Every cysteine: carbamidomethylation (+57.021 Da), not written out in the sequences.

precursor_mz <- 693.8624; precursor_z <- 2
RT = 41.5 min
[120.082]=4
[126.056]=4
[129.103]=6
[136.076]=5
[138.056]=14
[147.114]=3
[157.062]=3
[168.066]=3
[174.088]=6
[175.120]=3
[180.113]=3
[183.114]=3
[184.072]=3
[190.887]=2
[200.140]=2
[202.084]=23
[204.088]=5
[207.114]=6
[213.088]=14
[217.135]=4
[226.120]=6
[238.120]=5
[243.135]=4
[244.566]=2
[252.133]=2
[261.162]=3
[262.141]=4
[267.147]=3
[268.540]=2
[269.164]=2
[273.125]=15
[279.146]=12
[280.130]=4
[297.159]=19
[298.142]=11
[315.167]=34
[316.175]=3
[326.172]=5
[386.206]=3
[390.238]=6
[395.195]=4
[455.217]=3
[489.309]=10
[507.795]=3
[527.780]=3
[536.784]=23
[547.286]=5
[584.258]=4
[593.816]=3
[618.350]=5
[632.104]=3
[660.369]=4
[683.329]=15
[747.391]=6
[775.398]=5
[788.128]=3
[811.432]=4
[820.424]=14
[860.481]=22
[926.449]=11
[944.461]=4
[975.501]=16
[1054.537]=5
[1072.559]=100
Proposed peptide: NSLPDIEEVKDK
Estimated confidence: 99%
Close rivals: none
Modifications: none
Molecular formula: C59H99N15O23
Precursor error: +4.6 ppm
Share of listed intensity explained: 65%
Protein: Interferon regulatory factor 2 (IRF2, P14316)
Observed mass: 1385.710 Da
Order not shown by the fragments: N1-S2
What each peak is: 1072.559 = y9 | 315.167 = b3 | 536.784 = y9++ | 202.084 = b2 | 860.481 = y7 | 297.159 = b3-H2O | 975.501 = y8 | 683.329 = int. PDIEEV | 213.088 = int. PD | 298.142 = b3-NH3 | 489.309 = y4 | 129.103 = y1-H2O | 390.238 = y3 | 174.088 = a2 | 747.391 = y6 | 618.350 = y5 | 326.172 = int. LPD | 243.135 = int. IE | 262.141 = y2 | 584.258 = int. PDIEE | 395.195 = b4-NH3 | 184.072 = b2-H2O | 527.780 = y9-H2O++ | 455.217 = int. PDIE | 147.114 = y1

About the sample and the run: Sampled organism(s): Homo sapiens. Peptides were fragmented with HCD.